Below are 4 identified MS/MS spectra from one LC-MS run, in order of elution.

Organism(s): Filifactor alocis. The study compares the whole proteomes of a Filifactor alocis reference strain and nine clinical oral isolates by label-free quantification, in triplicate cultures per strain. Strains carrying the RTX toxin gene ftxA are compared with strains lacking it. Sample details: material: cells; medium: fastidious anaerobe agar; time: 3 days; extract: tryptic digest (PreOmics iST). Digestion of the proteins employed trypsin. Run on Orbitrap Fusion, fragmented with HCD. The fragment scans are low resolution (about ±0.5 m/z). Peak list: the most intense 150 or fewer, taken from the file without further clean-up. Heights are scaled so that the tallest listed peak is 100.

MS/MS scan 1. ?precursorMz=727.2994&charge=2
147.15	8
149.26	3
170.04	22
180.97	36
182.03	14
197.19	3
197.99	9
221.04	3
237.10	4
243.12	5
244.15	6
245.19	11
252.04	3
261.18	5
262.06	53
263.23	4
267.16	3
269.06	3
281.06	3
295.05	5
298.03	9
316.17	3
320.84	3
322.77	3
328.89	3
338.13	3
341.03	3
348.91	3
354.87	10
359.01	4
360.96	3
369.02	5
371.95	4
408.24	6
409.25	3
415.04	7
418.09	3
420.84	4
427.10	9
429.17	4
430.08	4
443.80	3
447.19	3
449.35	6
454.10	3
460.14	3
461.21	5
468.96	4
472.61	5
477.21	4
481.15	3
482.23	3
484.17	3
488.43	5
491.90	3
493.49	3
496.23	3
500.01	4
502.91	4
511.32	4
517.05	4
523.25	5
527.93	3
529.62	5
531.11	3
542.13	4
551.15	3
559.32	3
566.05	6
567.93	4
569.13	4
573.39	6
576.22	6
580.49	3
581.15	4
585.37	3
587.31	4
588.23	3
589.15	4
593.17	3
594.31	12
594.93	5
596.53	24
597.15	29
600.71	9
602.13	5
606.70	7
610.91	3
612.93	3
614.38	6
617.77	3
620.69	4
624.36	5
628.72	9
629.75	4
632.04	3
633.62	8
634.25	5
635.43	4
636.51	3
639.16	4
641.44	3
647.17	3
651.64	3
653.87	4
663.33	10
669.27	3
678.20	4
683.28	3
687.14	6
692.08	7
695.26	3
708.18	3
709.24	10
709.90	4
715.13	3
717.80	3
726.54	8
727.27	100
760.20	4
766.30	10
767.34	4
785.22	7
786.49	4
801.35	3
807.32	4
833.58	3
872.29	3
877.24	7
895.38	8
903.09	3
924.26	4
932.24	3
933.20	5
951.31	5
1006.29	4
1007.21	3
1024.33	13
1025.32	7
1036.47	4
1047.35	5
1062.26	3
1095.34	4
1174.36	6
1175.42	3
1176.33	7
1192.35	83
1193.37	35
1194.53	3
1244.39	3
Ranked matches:
- NM(+15.99)PAEEGN(+0.98)ADFNK, confident, 99%
Molecular formula: C59H88N16O25S | Matched intensity: 28% | Order taken from the database: N1-M2
Annotated peaks: {"1192.35": "y11", "262.06": "b2", "597.15": "y11++", "1024.33": "y9", "594.31": "y5", "709.24": "y6", "766.30": "y7", "147.15": "y1", "895.38": "y8", "877.24": "y8-H2O", "1176.33": "b11-NH3", "1025.32": "y9 isotope", "408.24": "y3", "576.22": "y5-H2O", "261.18": "y2", "243.12": "y2-H2O", "523.25": "y4", "359.01": "b3", "767.34": "y7 isotope", "542.13": "b5-NH3"}

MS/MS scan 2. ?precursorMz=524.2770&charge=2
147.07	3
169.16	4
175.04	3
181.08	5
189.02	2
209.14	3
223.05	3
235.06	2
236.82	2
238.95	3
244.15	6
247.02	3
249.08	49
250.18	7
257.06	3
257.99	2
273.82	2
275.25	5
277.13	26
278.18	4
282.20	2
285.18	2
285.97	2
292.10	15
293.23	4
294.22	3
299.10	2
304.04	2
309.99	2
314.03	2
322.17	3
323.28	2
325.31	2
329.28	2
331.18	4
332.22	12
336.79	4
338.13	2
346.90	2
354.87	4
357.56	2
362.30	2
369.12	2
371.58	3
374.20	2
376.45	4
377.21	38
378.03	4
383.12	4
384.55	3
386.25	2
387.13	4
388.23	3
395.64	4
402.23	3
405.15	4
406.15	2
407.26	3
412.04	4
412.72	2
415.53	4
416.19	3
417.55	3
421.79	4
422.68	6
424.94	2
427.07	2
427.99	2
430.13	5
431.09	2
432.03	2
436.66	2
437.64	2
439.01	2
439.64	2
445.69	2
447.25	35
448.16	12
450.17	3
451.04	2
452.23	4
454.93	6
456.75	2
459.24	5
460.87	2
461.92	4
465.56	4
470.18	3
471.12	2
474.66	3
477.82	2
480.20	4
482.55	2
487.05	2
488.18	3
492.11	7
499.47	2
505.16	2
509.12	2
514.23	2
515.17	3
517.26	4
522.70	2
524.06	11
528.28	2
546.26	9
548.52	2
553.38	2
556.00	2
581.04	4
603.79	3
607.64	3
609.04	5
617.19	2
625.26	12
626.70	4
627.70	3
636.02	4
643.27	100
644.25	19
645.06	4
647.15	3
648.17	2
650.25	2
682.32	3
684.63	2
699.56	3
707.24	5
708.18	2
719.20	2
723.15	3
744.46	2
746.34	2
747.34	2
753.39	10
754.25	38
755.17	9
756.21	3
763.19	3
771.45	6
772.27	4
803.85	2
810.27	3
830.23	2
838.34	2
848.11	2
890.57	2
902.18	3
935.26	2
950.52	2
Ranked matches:
- LYQPVN(+0.98)GQK, confident, 99%
Molecular formula: C47H74N12O15 | Matched intensity: 43% | Order taken from the database: L1-Y2
Annotated peaks: {"643.27": "y6", "249.08": "a2", "377.21": "a3", "447.25": "y4", "277.13": "b2", "644.25": "y6 isotope", "332.22": "y3", "448.16": "y4 isotope", "753.39": "y7-H2O", "546.26": "y5", "771.45": "y7", "275.25": "y2", "772.27": "y7 isotope", "405.15": "b3", "147.07": "y1"}

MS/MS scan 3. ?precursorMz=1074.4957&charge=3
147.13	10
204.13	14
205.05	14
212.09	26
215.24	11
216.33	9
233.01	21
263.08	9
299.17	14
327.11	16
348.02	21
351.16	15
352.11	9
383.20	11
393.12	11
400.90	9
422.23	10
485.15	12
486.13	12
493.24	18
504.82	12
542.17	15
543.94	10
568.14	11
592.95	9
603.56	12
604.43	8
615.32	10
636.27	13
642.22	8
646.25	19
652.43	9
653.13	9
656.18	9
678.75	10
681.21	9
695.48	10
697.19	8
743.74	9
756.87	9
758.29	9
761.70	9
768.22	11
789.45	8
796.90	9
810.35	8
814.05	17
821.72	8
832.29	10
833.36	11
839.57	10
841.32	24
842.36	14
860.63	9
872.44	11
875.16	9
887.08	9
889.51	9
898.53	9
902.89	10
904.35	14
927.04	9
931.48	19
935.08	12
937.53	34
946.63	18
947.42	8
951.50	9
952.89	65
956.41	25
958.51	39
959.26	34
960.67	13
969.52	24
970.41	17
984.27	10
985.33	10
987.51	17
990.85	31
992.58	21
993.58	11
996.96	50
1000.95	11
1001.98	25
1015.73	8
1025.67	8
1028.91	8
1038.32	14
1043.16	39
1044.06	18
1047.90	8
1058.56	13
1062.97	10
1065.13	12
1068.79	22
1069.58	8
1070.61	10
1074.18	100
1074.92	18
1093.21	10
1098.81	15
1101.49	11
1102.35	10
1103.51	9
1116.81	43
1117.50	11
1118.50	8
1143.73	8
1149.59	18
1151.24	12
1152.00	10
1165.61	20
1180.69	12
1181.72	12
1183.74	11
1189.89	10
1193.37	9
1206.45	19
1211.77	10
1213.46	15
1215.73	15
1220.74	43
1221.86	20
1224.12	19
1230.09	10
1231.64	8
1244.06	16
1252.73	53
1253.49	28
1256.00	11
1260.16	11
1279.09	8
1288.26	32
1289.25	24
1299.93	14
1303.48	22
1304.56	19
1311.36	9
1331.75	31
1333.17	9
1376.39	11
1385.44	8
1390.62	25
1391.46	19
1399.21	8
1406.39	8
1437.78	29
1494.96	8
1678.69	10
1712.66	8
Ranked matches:
- TMDPNSAGSQFFLM(+15.99)TSVSPHLDGQYAAFGK with an M+1 precursor, confident, 98%
Molecular formula: C142H210N36O46S2 | Matched intensity: 29% | Order taken from the database: T1-M2, P4-N5, L13-M14, T15-V17, H20-L21, G23-Q24
Annotated peaks: {"1252.73": "y23++", "996.96": "y28+++", "1116.81": "y20++", "1043.16": "y19++", "958.51": "y27+++", "1288.26": "y24++", "1331.75": "y25++", "1390.62": "y13", "956.41": "y9", "841.32": "y8", "969.52": "y18++", "1303.48": "y12", "233.01": "b2", "348.02": "b3", "1304.56": "y12 isotope", "1224.12": "y22++", "1206.45": "y11", "1391.46": "y13 isotope", "646.25": "b6", "493.24": "y5", "542.17": "b5-NH3", "351.16": "y3", "842.36": "y8 isotope", "204.13": "y2", "1180.69": "y21++", "422.23": "y4", "147.13": "y1", "839.57": "y16++", "656.18": "y6", "1494.96": "y28++"}

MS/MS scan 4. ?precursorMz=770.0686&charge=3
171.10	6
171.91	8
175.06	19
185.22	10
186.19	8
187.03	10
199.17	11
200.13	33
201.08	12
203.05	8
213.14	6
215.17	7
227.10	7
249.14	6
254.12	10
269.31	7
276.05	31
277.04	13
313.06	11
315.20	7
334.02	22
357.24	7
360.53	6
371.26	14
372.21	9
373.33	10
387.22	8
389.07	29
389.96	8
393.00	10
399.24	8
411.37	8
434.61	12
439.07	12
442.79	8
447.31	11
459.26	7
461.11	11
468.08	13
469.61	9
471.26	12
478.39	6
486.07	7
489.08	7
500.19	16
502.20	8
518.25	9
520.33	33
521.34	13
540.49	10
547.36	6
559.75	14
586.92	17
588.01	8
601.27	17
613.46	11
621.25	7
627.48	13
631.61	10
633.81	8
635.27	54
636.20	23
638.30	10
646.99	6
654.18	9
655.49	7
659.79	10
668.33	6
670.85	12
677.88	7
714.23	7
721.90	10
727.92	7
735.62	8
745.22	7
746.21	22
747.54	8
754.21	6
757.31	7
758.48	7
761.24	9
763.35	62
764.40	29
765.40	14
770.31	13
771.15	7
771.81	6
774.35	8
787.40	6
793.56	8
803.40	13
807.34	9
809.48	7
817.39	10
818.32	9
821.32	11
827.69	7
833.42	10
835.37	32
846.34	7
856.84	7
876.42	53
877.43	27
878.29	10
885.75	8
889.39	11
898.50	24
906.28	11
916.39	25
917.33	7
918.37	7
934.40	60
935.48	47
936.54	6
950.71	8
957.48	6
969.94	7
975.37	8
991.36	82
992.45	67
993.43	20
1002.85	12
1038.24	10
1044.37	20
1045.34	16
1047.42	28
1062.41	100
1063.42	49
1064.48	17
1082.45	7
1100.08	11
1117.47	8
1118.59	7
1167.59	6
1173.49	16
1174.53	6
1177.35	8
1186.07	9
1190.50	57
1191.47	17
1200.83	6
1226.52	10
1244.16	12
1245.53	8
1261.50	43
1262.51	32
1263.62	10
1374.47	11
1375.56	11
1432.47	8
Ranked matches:
- LGYLTTDAVIAQADLQDMLTR, confident, 99%
Molecular formula: C100H166N26O34S | Matched intensity: 44% | Order taken from the database: L1-G2, L4-A8
Annotated peaks: {"1062.41": "y9", "991.36": "y8", "763.35": "y6", "934.40": "b9", "1190.50": "y10", "635.27": "y5", "876.42": "y7", "1063.42": "y9 isotope", "1261.50": "y11", "520.33": "y4", "835.37": "b8", "1262.51": "y11 isotope", "276.05": "y2", "389.07": "y3", "1047.42": "b10", "877.43": "y7 isotope", "916.39": "b9-H2O", "636.20": "y5 isotope", "334.02": "b3", "175.06": "y1", "1191.47": "y10 isotope", "1173.49": "y10-NH3", "559.75": "b11++", "521.34": "y4 isotope", "659.79": "b13++", "807.34": "a8", "389.96": "y3 isotope", "502.20": "y4-H2O", "917.33": "b9-H2O isotope", "745.22": "y6-H2O", "621.25": "a6", "1174.53": "y10-NH3 isotope", "171.10": "b2"}